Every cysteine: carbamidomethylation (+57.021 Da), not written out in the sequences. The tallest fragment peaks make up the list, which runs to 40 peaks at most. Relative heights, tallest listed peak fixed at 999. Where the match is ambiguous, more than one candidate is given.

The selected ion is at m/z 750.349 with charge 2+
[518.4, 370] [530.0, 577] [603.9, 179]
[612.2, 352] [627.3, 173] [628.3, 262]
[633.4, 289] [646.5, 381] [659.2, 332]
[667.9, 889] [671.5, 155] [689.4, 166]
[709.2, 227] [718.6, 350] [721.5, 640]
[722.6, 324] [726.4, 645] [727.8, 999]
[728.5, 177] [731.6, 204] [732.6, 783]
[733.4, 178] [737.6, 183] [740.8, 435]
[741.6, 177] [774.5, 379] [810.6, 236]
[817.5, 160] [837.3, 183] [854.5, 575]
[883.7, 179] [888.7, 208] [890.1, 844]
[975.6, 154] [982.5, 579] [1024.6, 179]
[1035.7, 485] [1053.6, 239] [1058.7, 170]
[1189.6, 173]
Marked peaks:
b5+ 518.4
y6+ 612.2
b6+ 646.5
y7+ 726.4
b7+ 774.5
y8+ 854.5
b8+ 888.7
y9+ 982.5
b9+ 1035.7
y10+ 1053.6
b12-NH3+ 1189.6
What it could be:
1. LVSFAQQNM[Oxidation]GGGQF (very likely)
Mods: oxidation on M9
Bonds covered: 6 of 13
Protein: Small, acid-soluble spore protein A (sspA, P04831)
Protein positions: 56-69
Measured neutral mass: 1498.683 Da
Residues whose order the peaks leave open: L1-F4, G10-F14

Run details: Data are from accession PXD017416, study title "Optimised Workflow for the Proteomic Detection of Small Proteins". This one is from Bacillus subtilis subsp. subtilis str. 168. Experimental condition: strain: 168 trp+; material: cells (intracellular proteins); extract: Arg-C digest; method: LTQ Orbitrap Elite, CID. Peptide fragmentation: CID. Fragment masses are of low resolution, good to about 0.5 m/z.